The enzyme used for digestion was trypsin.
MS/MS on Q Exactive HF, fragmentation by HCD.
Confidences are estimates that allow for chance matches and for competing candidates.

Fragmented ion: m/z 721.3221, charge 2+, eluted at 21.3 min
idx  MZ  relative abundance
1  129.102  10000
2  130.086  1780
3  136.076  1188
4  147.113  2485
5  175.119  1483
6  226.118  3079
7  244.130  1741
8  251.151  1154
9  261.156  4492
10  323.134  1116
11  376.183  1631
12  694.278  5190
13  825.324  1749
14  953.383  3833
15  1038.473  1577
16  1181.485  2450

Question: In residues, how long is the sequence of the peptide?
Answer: A total of 12 residues.

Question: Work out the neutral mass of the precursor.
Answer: It comes to 1440.630 Da, via (m/z − 1.00728) × 2.

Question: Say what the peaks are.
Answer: y1 +K (147.11), y2 +N (261.16), y3 +D (376.18), b6 (694.28), b7 +M (825.32), b8 +Q (953.38), b10 +ID (1181.49), y1-H2O (129.10), y1-NH3 (130.09), y2-NH3 (244.13), Imm-Y (136.08)

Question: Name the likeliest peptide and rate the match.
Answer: RDGSYDMQIDNK (0.99)

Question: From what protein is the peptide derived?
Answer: Methylcrotonoyl-CoA carboxylase subunit alpha, mitochondrial (Mccc1, Q99MR8), residues 566 to 577.